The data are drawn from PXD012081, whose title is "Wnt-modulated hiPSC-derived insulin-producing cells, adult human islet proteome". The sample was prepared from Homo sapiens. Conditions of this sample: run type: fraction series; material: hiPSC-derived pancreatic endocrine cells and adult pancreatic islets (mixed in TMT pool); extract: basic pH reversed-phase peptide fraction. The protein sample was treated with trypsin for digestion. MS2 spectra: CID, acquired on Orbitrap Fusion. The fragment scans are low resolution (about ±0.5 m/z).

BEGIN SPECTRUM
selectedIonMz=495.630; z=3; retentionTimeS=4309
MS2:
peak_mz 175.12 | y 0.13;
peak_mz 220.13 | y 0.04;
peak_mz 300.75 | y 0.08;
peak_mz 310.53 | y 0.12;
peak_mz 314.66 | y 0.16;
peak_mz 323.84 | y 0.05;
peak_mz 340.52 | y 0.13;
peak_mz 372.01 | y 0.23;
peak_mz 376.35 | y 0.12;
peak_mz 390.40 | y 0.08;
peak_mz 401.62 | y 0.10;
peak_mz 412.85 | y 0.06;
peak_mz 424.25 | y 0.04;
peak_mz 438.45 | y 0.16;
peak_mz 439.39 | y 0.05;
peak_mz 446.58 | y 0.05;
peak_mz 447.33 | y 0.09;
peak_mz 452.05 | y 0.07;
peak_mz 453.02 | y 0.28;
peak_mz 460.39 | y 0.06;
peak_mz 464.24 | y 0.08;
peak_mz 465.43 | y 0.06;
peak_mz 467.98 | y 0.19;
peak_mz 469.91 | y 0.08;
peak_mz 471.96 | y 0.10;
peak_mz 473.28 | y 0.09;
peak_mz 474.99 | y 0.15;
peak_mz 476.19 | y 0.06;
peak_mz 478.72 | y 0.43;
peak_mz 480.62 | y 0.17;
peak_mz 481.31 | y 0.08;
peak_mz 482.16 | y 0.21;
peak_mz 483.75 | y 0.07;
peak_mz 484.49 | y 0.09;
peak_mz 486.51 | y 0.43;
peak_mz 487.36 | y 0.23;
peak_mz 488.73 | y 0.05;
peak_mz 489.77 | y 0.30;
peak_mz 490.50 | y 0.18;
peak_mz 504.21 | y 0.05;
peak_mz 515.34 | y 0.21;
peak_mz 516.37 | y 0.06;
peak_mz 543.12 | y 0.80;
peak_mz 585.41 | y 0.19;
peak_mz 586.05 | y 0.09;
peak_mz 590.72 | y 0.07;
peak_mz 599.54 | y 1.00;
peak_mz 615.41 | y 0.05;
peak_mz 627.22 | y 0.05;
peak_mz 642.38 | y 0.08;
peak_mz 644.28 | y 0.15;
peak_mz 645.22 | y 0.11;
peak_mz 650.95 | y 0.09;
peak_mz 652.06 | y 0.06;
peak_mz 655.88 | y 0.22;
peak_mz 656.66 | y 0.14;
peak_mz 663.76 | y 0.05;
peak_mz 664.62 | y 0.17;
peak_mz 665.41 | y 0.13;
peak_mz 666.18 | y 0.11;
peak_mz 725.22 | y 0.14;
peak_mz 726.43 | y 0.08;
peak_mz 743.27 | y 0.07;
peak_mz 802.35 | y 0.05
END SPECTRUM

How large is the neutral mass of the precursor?
Taking the proton mass 1.00728 off the m/z and then multiplying by 3 gives 1483.868 Da.

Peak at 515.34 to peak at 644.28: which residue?
That is a gap of 128.94, so it matches glutamate (E) (residue mass 129.04).

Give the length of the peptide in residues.
A total of 10 residues.

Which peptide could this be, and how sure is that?
[+229.1629]-RLENVENLLR
Conf.: firm, 99%

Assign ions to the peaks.
y1 +R	175.12
y4 +NLL	515.34
y5 +E	644.28
b7²⁺	543.12
b8²⁺ +L	599.54
b9²⁺ +L	655.88
b2-H2O	481.31
b4²⁺ or y6²⁺	372.01
p-H2O³⁺	489.77
y4 M+1	516.37

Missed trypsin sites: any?
1 altogether: after R1.

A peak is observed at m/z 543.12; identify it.
Identity of m/z 543.12: b7²⁺ - the first 7 residues (RLENVEN), charge 2+.

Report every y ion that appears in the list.
y1, y4 and y5.

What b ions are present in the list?
b7, b8 and b9.